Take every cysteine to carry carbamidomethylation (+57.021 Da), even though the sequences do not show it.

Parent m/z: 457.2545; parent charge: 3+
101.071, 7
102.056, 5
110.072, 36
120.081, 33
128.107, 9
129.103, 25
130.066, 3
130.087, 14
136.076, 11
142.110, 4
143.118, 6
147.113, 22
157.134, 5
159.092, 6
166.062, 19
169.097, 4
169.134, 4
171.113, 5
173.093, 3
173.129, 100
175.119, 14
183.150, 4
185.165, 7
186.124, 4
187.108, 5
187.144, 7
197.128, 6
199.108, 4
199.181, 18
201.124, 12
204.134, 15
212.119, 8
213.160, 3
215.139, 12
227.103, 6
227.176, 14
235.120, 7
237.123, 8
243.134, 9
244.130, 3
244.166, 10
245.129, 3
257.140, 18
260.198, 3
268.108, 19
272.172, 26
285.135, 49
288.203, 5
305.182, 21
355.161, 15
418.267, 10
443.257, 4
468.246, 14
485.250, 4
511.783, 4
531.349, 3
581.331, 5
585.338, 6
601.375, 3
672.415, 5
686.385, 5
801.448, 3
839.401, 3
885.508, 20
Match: SLFHPEQLITGK (confidence 0.99)
Molecular formula: C63H100N16O18; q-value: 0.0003; Protein match: Tubulin alpha-3 chain (mec-12, P91910); Position in protein: 85-96
Ions assigned: 101.071 (immonium Q) | 102.056 (immonium E) | 110.072 (immonium H) | 120.081 (immonium F) | 129.103 (y1-H2O) | 130.087 (y1-NH3) | 147.113 (y1) | 173.129 (a2) | 186.124 (y2-H2O) | 187.108 (y2-NH3) | 187.144 (int. IT-CO) | 197.128 (int. IT-H2O) | 199.108 (int. PE-CO) | 199.181 (int. LI-CO) | 201.124 (b2) | 204.134 (y2) | 215.139 (int. IT) | 227.103 (int. PE) | 227.176 (int. LI) | 235.120 (int. HP) | 243.134 (b4++) | 257.140 (int. FH-CO) | 285.135 (int. FH) | 305.182 (y3) | 355.161 (int. PEQ) | 418.267 (y4) | 443.257 (y8++) | 468.246 (int. PEQL) | 485.250 (b4) | 511.783 (y9++) | 531.349 (y5) | 581.331 (int. PEQLI) | 839.401 (b7) | 885.508 (y8)

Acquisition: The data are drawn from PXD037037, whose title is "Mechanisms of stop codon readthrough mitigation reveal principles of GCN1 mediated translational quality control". The study covers Caenorhabditis elegans and Homo sapiens. The protease here was trypsin. Note that the data were acquired on Q Exactive HF with HCD fragmentation.